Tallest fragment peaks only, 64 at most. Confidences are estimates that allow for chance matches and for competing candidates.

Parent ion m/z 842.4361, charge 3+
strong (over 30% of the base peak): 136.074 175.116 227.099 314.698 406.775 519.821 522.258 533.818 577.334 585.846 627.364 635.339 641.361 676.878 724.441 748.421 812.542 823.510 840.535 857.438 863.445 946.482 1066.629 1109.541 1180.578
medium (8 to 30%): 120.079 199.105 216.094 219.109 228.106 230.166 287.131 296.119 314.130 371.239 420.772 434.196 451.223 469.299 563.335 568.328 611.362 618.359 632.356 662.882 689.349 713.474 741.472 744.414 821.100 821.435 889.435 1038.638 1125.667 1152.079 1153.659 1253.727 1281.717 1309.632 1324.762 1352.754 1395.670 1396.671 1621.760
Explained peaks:
175.116  y1 +R
451.223  y3 +FE
522.258  y4 +A
635.339  y5 +L
748.421  y6 +L
863.445  y7 +D
314.698  b3(2+) +[+229.1629]-IRE
741.472  b4 +L
371.239  b4(2+)
840.535  b5 +V
420.772  b5(2+)
469.299  b6(2+) +P
1066.629  b7 +E
533.818  b7(2+)
1153.659  b8 +S
577.334  b8(2+)
1281.717  b9 +Q
641.361  b9(2+)
1352.754  b10 +A
676.878  b10(2+)
889.435  b13(2+) +YM[+15.9949]D
287.131  y2-17
434.196  y3-17
946.482  y8-64
1109.541  y9-64
1180.578  y10-64
1395.670  y12-64
1621.760  y14-64
611.362  b3-17
724.441  b4-17
823.510  b5-17
568.328  b8-18(2+)
632.356  b9-18(2+)
713.474  a4
812.542  a5
1038.638  a7
1125.667  a8
1253.727  a9
1324.762  a10
821.100  precursor-64(3+)
199.105  internal PE-28
216.094  internal SQ
219.109  internal AF
227.099  internal PE
296.119  internal PES-18
314.130  internal PES
120.079  Imm-F
136.074  Imm-Y
230.166  cleaved tag
821.435  precursor-64(3+) iso1
1396.671  y12-64 iso1
Matches:
- [+229.1629]-IRELVPESQAYM[+15.9949]DLLAFER	99%
Molecular formula: C110[13C]4H182N27[15N]O34S
Explained intensity: 82%
Cleavages seen: 14 of 18
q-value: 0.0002
Measured neutral mass: 2524.286 Da

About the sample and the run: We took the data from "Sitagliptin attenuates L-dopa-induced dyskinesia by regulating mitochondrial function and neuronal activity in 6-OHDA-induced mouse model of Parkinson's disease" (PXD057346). The sample was prepared from Mus musculus. The sample: run type: fraction series; material: striatum; mixed conditions: vehicle + L-dopa and sitagliptin + L-dopa; fraction: fraction 05. The digesting enzyme was trypsin. Tandem mass spectra were obtained on Orbitrap Exploris 240 by means of HCD fragmentation.